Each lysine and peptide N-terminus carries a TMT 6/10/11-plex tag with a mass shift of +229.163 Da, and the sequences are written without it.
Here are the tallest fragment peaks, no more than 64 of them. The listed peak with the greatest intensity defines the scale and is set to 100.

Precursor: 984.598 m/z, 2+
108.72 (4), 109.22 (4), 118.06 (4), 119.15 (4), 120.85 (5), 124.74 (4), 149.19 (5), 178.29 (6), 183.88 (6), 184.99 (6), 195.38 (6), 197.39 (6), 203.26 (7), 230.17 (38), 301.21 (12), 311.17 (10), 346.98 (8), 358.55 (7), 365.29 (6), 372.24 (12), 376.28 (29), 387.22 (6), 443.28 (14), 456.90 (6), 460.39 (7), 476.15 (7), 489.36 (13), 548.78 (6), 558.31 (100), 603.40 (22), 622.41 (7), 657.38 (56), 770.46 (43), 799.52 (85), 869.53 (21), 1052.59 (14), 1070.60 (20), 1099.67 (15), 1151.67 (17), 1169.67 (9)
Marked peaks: 376.28: y_1; 489.36: y_2; 603.40: y_3; 799.52: y_5; 1099.67: y_8; 301.21: b_1; 372.24: b_2; 443.28: b_3; 558.31: b_4; 657.38: b_5; 770.46: b_6; 869.53: b_7; 1070.60: b_9; 1169.67: b_10; 1052.59: b_9-H2O; 1151.67: b_10-H2O; 311.17: PVN internal; 230.17: intact tag
Assignment: AAADVIVNSVPVNLK
Confidence: near certain
Molecular formula: C83[13C]8H156N20[15N]2O25; Calculated mass: 1967.1821 Da; Share of listed intensity explained: 81%; Backbone bonds with an ion: 12 of 14; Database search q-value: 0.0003; Neutral mass: 1967.181 Da; Residues the ladder does not order: N8-S9, P11-V12

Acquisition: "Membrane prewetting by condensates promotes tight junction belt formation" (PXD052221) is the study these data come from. Species sampled: Canis lupus familiaris. Sample conditions: strain: MDCK-II. enzyme=trypsin. The measurements were made on Orbitrap Fusion Lumos.